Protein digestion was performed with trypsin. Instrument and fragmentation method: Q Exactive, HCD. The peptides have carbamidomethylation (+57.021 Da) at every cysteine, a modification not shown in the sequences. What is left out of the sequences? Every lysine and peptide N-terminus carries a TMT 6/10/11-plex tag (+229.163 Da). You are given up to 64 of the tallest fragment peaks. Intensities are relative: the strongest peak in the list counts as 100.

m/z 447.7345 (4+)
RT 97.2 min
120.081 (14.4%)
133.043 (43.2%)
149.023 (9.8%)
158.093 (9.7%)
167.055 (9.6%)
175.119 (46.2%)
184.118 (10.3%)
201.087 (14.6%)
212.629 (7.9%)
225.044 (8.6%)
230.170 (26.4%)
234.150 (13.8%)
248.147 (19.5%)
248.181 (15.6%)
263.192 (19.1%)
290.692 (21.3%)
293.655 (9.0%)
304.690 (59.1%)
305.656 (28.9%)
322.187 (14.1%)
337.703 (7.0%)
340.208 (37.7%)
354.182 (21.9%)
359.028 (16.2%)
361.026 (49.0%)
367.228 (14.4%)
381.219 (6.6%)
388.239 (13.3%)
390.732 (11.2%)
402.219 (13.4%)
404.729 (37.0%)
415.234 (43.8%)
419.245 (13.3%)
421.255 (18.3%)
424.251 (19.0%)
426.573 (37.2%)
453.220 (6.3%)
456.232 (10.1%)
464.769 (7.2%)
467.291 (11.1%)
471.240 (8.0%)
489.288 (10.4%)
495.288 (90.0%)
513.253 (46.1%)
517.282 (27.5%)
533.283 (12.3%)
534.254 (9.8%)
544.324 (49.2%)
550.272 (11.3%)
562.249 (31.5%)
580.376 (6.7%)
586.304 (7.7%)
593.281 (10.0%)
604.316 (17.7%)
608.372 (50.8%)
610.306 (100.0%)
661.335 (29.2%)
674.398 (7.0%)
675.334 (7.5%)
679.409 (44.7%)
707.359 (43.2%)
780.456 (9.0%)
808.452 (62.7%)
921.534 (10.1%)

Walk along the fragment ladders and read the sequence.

The precursor has m/z 447.7345 and charge 4+, which gives a neutral mass of 1786.909 Da.

The y ions, taken from the C-terminus, build up from water plus a proton (19.018):
y1 175.119: +156.101 = R
y 456.232: +281.113 = unidentified residues
y 513.253: +57.021 = G
y 610.306: +97.053 = P
y 707.359: +97.053 = P
Remaining mass between the last y ion and MH+: 1080.56 = unidentified residues

b series, N-terminal end first, starting from the mass of a proton (1.007):
b1 367.228: +366.221 = H with the terminal +229.16
b2 424.251: +57.023 = G
b3 495.288: +71.037 = A
b4 608.372: +113.084 = L/I
b5 679.409: +71.037 = A
b6 808.452: +129.043 = E
b7 921.534: +113.082 = L/I

Given the precursor mass, the b ion at 921.534 and the y ion at 707.359 break bonds that are 160.03 apart: C(+57.02)

Together the steps give HGALAELCPPG[281.113 Da]R, with each open stretch written as its mass. L stands for leucine or isoleucine, which have the same mass.

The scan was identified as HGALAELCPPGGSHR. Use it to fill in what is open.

- GSH: calculated 281.112, observed 281.113
Total: 1786.910 Da calculated, 1786.909 Da from the precursor.

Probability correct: 0.99
Annotated peaks:
imm(C(cam))	133.043
y1-NH3	158.093
y1	175.119
b1++	184.118
AE internal	201.087
b2++	212.629
intact tag	230.170
b3++	248.147
b4++	304.690
y6++	305.656
b5++	340.208
y7++	354.182
b1	367.228
b6++	404.729
b2	424.251
y4	456.232
a3	467.291
b3	495.288
y5	513.253
a4	580.376
y6-NH3	593.281
b4	608.372
y6	610.306
b5	679.409
y7	707.359
a6	780.456
b6	808.452
b7	921.534